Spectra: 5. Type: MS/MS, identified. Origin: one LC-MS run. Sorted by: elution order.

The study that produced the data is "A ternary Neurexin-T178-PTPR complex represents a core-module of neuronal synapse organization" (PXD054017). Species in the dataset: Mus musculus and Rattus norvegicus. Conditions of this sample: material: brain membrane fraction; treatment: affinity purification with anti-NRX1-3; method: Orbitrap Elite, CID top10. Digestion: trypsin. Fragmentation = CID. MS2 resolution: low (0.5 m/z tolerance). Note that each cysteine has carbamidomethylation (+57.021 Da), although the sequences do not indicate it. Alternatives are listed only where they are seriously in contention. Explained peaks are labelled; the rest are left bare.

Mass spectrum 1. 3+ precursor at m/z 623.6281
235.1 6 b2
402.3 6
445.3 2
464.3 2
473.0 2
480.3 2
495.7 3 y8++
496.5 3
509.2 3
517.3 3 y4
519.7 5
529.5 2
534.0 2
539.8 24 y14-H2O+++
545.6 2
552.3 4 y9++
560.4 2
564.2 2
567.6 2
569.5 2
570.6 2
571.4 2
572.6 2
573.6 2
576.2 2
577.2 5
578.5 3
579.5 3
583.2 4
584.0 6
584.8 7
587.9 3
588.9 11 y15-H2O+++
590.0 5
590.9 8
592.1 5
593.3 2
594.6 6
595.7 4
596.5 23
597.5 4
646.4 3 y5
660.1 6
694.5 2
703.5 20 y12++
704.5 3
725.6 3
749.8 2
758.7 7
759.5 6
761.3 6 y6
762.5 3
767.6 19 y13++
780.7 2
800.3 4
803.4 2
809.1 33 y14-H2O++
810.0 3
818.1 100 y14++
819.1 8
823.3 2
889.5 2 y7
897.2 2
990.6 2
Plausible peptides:
* SM[+15.9949]TQSNTLTKDEDVQR - 99%
Mods: oxidation on M2
Calculated mass: 1867.8582 Da
Share of listed intensity explained: 55%
Bond coverage: 9 of 15
Protein: Serine/threonine-protein kinase MRCK beta (Cdc42bpb, Q7TT50)
Observed mass: 1867.862 Da

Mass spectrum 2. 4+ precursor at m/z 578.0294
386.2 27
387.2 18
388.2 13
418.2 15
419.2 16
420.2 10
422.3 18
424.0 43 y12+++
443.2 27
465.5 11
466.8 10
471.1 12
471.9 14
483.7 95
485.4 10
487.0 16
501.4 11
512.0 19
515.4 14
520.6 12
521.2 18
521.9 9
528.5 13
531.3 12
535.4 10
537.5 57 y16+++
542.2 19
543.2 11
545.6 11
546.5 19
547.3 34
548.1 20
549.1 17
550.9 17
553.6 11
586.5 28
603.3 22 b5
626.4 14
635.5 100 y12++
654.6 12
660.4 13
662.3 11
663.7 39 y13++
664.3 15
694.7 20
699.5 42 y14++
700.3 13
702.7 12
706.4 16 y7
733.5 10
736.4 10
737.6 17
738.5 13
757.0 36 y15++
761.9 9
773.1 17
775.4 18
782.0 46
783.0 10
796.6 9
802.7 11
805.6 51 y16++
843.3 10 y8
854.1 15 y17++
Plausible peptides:
* VKTCNPPDAGPMVVHCSAGVGR - 99%
Mods: only the fixed ones
Calculated mass: 2308.0875 Da
Share of listed intensity explained: 32%
Bond coverage: 8 of 21
Observed mass: 2308.088 Da

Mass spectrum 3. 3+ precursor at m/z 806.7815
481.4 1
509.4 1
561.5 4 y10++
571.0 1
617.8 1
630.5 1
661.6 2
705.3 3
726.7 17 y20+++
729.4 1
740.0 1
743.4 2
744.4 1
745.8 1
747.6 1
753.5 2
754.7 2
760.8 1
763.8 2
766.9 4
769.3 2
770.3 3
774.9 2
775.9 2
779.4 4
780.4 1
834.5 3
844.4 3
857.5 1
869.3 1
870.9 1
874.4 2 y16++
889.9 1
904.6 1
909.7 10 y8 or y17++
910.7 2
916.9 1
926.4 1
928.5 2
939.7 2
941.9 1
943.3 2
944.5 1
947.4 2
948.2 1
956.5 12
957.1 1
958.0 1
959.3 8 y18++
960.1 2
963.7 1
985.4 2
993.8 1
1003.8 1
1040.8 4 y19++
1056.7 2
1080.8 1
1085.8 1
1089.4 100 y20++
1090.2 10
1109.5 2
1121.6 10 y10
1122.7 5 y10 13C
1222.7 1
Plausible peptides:
* LKPYVAAQVDVLPDTFTLGDKK - 90%
Mods: none
Calculated mass: 2417.3206 Da
Share of listed intensity explained: 58%
Bond coverage: 5 of 21
Protein: Receptor-type tyrosine-protein phosphatase F (Ptprf, A2A8L5)
Observed mass: 2417.323 Da

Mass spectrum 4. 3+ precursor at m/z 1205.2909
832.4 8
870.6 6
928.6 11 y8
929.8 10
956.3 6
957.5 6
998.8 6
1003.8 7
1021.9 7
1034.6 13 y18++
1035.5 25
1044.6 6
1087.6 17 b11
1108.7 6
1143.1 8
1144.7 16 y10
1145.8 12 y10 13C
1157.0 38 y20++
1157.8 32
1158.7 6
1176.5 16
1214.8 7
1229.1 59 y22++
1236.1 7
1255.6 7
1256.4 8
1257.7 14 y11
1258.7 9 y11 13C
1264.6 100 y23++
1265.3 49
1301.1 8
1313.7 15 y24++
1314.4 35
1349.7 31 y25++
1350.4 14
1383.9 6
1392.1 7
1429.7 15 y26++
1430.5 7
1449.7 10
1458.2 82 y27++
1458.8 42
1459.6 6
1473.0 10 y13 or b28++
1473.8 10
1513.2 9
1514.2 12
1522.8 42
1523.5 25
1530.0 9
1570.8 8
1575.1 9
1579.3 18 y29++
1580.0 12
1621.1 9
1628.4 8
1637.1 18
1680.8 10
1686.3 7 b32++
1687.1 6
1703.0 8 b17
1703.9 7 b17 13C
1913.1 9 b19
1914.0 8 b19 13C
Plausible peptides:
* LAASDLEGCAVASGPFRPIQTSQLTDEELLSLPK - 90%
Mods: only the fixed ones
Calculated mass: 3612.8345 Da
Share of listed intensity explained: 47%
Bond coverage: 15 of 33
Protein: Reticulon-4 receptor (Rtn4r, Q99PI8)
Observed mass: 3612.851 Da

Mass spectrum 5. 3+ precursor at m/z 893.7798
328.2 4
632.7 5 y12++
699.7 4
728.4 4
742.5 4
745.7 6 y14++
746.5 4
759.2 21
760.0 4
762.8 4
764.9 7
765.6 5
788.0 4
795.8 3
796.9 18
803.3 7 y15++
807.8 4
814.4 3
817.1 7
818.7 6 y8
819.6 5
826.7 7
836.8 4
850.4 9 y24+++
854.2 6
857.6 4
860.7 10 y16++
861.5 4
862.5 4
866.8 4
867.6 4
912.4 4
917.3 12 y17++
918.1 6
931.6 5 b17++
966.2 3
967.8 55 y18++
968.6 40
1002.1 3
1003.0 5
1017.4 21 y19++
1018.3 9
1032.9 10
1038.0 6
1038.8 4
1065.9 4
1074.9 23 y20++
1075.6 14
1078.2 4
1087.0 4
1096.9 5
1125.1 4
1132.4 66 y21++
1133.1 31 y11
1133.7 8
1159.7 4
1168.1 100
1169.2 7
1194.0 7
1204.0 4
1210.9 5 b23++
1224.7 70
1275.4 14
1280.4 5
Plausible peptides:
* MTLADDVTLDDLIMAKDDLSGADIK - 85%
Mods: none
Calculated mass: 2678.3030 Da
Share of listed intensity explained: 35%
Bond coverage: 13 of 24
Observed mass: 2678.318 Da